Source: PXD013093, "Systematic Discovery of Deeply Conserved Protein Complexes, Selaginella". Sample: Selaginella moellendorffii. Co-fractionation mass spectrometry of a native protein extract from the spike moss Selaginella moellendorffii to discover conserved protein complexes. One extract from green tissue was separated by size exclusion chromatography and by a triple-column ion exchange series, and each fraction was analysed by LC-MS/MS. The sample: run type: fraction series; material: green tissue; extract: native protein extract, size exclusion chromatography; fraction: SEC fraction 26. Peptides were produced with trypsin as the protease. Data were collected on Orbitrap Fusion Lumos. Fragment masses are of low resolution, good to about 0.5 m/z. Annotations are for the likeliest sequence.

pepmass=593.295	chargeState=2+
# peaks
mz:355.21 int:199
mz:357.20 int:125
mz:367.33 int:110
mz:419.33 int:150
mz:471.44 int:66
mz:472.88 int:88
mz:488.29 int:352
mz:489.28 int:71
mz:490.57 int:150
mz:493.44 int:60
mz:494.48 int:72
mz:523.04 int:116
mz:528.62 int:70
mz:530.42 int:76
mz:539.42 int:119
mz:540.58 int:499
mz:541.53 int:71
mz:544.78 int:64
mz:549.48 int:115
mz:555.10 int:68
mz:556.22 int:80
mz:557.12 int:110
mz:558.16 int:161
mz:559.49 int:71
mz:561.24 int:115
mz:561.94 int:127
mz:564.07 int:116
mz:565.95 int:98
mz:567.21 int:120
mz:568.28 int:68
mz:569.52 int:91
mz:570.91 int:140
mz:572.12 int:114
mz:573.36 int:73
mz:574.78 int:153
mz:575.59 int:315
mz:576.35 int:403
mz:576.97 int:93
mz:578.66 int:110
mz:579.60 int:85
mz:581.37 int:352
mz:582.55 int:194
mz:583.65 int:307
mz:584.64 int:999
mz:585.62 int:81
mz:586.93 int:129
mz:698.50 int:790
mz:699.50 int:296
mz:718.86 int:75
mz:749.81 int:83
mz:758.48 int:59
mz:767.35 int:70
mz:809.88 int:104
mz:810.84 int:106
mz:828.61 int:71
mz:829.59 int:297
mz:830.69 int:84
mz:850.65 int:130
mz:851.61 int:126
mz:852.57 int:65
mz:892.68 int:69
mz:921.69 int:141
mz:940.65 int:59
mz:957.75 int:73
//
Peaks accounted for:
* 530.42 = y(5)
* 698.50 = y(7) +PA
* 829.59 = y(8) +M
* 957.75 = y(9) +Q
* 357.20 = b(3) +NNQ
* 488.29 = b(4) +M
* 471.44 = b(4)-NH3
* 584.64 = p-H2O^2
* 489.28 = b(4)+i
* 699.50 = y(7)+i
* 830.69 = y(8)+i
What it could be:
* NNQMPAGLNAR - 99%
Calculated mass: 1184.5720 Da; Share of listed intensity explained: 32%; Bond coverage: 4 of 10; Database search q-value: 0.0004; Observed mass: 1184.575 Da; Residues whose order the peaks leave open: P5-A6, G7-R11